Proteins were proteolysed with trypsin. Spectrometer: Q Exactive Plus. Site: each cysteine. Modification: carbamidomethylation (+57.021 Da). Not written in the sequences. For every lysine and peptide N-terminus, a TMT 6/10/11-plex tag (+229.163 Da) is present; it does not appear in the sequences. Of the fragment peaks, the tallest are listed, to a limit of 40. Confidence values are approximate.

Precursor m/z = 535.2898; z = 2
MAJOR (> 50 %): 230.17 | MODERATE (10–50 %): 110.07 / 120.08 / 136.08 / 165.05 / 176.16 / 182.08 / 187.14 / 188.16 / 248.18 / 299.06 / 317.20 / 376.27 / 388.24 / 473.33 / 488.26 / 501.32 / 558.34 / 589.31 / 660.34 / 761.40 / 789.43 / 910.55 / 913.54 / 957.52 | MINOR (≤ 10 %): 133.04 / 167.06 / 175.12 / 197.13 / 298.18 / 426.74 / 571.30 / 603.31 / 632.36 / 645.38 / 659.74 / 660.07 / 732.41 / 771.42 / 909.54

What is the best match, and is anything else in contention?
SAIGSSGVY
Chance of being right: 99%

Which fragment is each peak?
136.08 -> immonium Y | 182.08 -> y1 | 230.17 -> intact tag | 317.20 -> b1 | 388.24 -> b2 | 473.33 -> a3 | 501.32 -> b3 | 558.34 -> b4 | 645.38 -> b5 | 732.41 -> b6 | 771.42 -> b7-H2O | 789.43 -> b7

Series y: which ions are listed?
y1.

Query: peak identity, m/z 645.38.
The signal at m/z 645.38 corresponds to b5, namely the first 5 residues (SAIGS), charge 1+.

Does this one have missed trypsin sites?
Zero missed sites.